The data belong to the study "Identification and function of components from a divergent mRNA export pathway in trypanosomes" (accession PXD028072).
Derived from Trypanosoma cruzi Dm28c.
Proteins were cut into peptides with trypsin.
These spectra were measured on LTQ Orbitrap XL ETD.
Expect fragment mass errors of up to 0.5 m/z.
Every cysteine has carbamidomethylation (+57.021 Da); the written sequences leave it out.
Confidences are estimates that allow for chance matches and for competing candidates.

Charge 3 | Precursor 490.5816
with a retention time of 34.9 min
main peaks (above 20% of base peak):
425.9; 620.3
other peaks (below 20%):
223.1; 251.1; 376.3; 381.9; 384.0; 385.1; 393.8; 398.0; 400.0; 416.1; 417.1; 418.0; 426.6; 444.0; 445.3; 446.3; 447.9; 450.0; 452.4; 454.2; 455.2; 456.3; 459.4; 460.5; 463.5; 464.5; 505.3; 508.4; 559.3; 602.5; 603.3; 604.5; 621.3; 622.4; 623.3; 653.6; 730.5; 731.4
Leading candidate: DFNKDVKDM(ox)LTK (confident, 99%)
Molecular formula: C63H104N16O22S | Precursor error: -0.1 ppm | Intensity explained: 53% | Order not shown by the fragments: D1-F2, N3-K4, M9-K12
Annotation:
y6++ 376.3
y7++ 425.9
b4 505.3
y4 508.4
y10++ 604.5
b5 620.3
b5 isotope 621.3
y5 623.3